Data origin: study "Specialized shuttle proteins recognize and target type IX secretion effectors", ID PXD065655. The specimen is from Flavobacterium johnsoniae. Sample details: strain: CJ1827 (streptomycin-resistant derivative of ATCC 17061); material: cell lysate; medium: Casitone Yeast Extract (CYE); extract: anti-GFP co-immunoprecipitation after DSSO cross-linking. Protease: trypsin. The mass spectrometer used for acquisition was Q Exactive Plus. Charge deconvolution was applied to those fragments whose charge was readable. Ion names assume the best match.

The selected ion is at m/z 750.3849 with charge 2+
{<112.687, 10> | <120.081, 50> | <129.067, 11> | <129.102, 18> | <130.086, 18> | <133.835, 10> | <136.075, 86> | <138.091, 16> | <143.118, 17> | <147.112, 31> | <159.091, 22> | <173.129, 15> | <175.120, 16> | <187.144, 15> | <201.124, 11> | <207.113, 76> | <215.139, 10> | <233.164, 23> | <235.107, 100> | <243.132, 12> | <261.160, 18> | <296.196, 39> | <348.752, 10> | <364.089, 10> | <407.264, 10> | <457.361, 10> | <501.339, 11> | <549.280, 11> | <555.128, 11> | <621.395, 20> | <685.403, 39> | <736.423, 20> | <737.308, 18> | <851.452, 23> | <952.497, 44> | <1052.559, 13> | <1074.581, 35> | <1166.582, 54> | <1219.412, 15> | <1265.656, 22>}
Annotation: F immonium at 120.081, y(1)-H2O at 129.102, y(1)-NH3 at 130.086, Y immonium at 136.075, y(1) at 147.112, VT-CO internal at 173.129, LT-CO internal at 187.144, VT internal at 201.124, a(2) at 207.113, LT internal at 215.139, FL-CO internal at 233.164, b(2) at 235.107, FL internal at 261.160, y(3) at 407.264, y(5) at 621.395, y(6) at 736.423, y(7) at 851.452, y(8) at 952.497, y(10) at 1166.582, y(11) at 1265.656
Call: AYVDVTDN(deam)LTFLK [0.99]
Chemical formula: C69H106N14O23 | Explained intensity: 66% | Cleavages seen: 8 of 12 | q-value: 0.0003 | Neutral mass: 1498.755 Da